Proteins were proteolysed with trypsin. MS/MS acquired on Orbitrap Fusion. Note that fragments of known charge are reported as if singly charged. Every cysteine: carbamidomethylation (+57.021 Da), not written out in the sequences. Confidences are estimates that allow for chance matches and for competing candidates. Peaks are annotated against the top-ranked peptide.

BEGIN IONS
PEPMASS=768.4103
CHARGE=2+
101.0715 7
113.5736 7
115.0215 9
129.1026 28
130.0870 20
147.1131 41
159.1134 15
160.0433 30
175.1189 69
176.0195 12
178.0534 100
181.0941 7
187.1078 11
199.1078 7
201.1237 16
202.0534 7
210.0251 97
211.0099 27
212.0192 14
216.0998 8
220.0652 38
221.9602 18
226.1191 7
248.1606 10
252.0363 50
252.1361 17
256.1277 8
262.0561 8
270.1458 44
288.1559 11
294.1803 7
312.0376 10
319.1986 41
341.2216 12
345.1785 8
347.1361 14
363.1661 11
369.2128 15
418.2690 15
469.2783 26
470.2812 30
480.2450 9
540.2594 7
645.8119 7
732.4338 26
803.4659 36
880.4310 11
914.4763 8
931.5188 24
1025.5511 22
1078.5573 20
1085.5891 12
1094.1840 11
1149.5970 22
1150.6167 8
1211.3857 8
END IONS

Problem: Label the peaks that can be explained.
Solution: 147.1131 -> y1 +K | 248.1606 -> y2 +T | 319.1986 -> y3 +A | 418.2690 -> y4 +V | 732.4338 -> y7 +SQV | 803.4659 -> y8 +A | 931.5188 -> y9 +Q | 1078.5573 -> y10 +M[Oxidation] | 1149.5970 -> y11 +A | 201.1237 -> b2 +LS | 288.1559 -> b3 +S | 129.1026 -> y1-H2O | 130.0870 -> y1-NH3 | 270.1458 -> b3-H2O | 369.2128 -> b4-H2O | 345.1785 -> int SSVA | 347.1361 -> int AM[Oxidation]Q | 101.0715 -> imm Q

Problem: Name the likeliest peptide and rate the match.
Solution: LSSVAM[Oxidation]QASQVVATK
Chance of being right: 0.99

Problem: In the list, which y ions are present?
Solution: y1, y2, y3, y4, y7, y8, y9, y10 and y11.

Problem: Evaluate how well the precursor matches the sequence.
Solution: Theoretical m/z 768.4085; mass error +2.3 ppm.

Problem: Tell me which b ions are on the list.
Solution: b2 and b3.

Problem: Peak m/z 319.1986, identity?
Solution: The peak at m/z 319.1986 belongs to y3, i.e. the last 3 residues (ATK), charge 1+.